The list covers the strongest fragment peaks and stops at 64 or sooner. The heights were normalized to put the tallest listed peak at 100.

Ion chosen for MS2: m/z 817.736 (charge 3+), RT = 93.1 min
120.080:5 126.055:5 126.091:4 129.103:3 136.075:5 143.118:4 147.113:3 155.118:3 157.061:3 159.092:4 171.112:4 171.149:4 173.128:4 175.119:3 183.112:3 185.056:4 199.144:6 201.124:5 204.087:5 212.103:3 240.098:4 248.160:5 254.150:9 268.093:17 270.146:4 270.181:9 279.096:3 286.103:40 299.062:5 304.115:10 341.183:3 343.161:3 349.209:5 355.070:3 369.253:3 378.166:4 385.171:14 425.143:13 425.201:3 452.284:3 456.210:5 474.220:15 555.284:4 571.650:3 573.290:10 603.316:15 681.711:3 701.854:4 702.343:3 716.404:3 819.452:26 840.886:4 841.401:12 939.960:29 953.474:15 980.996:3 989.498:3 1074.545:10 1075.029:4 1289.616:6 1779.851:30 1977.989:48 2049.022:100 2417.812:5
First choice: unknown

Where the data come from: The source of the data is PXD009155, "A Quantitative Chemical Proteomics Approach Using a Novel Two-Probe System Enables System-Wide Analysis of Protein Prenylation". Species in the dataset: Homo sapiens and Mus musculus. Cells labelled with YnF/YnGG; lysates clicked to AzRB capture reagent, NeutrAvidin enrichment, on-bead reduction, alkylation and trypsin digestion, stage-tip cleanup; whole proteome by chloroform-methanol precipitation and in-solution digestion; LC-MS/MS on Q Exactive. Enzymatic digestion was performed using trypsin. MS instrument: Q Exactive.